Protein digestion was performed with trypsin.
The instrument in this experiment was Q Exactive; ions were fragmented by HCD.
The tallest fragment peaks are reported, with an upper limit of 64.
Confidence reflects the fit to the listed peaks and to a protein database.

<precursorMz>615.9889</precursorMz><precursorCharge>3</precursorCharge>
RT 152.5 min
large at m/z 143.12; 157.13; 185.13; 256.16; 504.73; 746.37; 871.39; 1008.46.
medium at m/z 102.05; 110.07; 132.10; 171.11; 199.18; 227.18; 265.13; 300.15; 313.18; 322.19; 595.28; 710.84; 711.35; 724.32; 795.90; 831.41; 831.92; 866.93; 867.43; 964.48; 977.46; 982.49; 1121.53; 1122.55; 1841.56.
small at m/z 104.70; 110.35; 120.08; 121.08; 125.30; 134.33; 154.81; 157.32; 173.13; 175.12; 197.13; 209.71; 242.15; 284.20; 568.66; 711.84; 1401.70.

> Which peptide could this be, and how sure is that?
1) IAAVAGELLHFEGSEFR	99%

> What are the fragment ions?
  185.13 b2
  157.13 a2
  1008.46 y8
  871.39 y7
  746.37 y13++
  504.73 y8++
  256.16 b3
  143.12 internal AV-CO
  322.19 y2
  1121.53 y9
  831.92 y15++ isotope
  711.35 y12++ isotope
  710.84 y12++
  831.41 y15++
  595.28 y5
  724.32 y6
  795.90 y14++
  227.18 internal LL
  171.11 internal AV
  110.07 immonium H
  199.18 internal LL-CO
  102.05 immonium E
  867.43 y16++ isotope
  313.18 internal AAVA
  300.15 internal GEL
  866.93 y16++
  242.15 internal AAV
  175.12 y1
  120.08 immonium F

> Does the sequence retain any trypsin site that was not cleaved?
No missed cleavages.